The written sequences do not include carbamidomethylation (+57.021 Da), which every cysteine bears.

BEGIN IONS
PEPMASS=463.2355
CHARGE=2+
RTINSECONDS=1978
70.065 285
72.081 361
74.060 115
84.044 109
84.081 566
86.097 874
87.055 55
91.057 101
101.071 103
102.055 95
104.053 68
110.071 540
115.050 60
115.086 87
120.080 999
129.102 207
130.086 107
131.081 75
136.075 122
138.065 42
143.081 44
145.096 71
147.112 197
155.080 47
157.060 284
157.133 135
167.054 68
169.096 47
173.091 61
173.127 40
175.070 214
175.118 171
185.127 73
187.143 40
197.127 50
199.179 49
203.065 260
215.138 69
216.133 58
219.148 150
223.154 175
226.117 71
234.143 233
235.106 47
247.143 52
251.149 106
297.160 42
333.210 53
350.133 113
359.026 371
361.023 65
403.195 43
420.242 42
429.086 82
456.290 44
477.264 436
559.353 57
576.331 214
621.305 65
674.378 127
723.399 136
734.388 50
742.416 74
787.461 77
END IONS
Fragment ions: immonium V = 72.081, immonium K-17 = 84.081, immonium F = 120.080, y1-18 = 129.102, y1-17 = 130.086, y1 = 147.112, a2 = 175.070, b2 = 203.065, y2-18 = 216.133, y2 = 234.143, y3 = 333.210, b3 = 350.133, y4 = 420.242, y5 = 477.264, y6 = 576.331, y7 = 723.399
Putative peptide: SDFVGSVSK
Match confidence: 99%
Modified residues: none
Chemical formula: C40H64N10O15
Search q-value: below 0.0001
Observed mass: 924.456 Da

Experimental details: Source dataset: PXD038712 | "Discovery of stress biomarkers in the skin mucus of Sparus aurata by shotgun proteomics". Organism of origin: Sparus aurata. The sample: material: skin mucus; treatment: hypoxia. Protease: trypsin. The mass spectrometer was Q Exactive.